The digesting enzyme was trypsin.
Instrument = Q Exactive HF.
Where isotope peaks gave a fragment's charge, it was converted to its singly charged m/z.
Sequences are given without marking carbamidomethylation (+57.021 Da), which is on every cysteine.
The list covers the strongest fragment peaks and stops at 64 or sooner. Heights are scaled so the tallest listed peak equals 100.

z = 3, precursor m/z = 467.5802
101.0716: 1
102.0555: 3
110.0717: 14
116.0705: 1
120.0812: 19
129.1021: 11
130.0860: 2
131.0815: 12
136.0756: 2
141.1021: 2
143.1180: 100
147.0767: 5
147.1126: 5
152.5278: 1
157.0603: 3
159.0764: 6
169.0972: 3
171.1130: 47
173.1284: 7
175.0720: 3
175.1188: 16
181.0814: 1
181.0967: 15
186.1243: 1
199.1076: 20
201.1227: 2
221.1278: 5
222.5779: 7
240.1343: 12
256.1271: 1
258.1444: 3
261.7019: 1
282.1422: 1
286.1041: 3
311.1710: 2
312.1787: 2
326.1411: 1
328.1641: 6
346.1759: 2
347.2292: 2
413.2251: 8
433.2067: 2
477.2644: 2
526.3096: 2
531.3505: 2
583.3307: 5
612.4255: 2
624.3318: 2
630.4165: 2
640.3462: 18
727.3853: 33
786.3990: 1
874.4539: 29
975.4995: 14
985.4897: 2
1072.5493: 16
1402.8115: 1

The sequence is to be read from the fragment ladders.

From precursor m/z 467.5802 and charge 3+, the neutral mass comes to 1399.719 Da.

y series from the C-terminal end, starting value H2O + H+ (19.018):
y1 175.1188: +156.1010 = R
y2 312.1787: +137.0599 = H
y3 413.2251: +101.0464 = T
y4 526.3096: +113.0845 = L/I
y5 583.3307: +57.0211 = G
y6 640.3462: +57.0155 = G
y7 727.3853: +87.0391 = S
y8 874.4539: +147.0686 = F
y9 975.4995: +101.0456 = T
y10 1072.5493: +97.0498 = P
Spacing between the final y ion and MH+: 328.18 = a gap, left open

b series, N-terminal residue first, counted from a proton (1.007):
b2 171.1130: +170.1057 = tentatively A + V, or G + L/I, order unknown
b3 258.1444: +87.0314 = S

The complement of y 1072.5493 lies 71.04 from b 258.1444: A

Partial sequence: [170.1057]SAPTFSGGLTHR. I and L are not distinguished.

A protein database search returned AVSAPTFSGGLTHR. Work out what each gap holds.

AV accounts for the 170.1057 gap (calc. 170.106).
Calculated mass 1399.721 Da; observed 1399.719 Da.

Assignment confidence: 0.99
Assigned peaks: 143.1180 [a2], 171.1130 [b2], 727.3853 [y7], 874.4539 [y8], 199.1076 [int. PT], 120.0812 [Imm-F], 640.3462 [y6], 1072.5493 [y10], 175.1188 [y1], 181.0967 [int. PT-H2O], 110.0717 [Imm-H], 975.4995 [y9], 131.0815 [int. SA-CO], 240.1343 [b3-H2O], 413.2251 [y3], 328.1641 [int. PTF-H2O], 159.0764 [int. SA], 583.3307 [y5], 169.0972 [int. AP], 258.1444 [b3], 141.1021 [int. AP-CO], 312.1787 [y2], 433.2067 [int. PTFS], 311.1710 [b4-H2O], 526.3096 [y4], 346.1759 [int. PTF], 256.1271 [int. SAP]